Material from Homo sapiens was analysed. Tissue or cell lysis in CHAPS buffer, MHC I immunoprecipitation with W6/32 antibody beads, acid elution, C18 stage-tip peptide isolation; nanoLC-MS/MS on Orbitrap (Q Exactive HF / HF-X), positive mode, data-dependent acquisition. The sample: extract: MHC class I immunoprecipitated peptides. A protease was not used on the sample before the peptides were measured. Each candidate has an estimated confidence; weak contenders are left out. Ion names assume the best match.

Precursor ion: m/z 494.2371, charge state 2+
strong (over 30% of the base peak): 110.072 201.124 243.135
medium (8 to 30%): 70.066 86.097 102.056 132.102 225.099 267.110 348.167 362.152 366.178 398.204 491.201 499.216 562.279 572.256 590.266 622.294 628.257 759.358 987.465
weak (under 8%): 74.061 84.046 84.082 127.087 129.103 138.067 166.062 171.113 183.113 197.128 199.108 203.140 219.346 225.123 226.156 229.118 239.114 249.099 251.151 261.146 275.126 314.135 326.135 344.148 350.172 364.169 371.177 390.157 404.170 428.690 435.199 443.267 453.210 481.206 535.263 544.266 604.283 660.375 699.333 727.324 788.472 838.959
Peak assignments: imm(H) = 110.072, a2 = 201.124, y2-H2O = 243.135, y3 = 398.204, y6 = 759.358, b3 = 366.178, imm(L/I) = 86.097, y5 = 622.294, b5 = 590.266, int(HE) = 267.110, imm(E) = 102.056, parent = 987.465, int(HSHH) = 499.216, int(HS) = 225.099, y1 = 132.102, b5-H2O = 572.256, b3-H2O = 348.167, int(SHHE) = 491.201, y4 = 535.263, b4 = 453.210, b6 = 727.324, int(LH) = 251.151, b7++ = 428.690, a6 = 699.333, b6++ = 364.169, int(HH) = 275.126, int(HE-H2O) = 249.099, y5-H2O = 604.283, int(HE-CO) = 239.114, imm(E-H2O) = 84.046, y6-H2O++ = 371.177, b4-H2O = 435.199, b2 = 229.118, y2 = 261.146, int(HHE) = 404.170
Peptide call: DLHSHHEL (confidence 0.99)
Modified residues: none
Error: +2.7 ppm
Cleavages seen: 6 of 7
Observed mass: 986.460 Da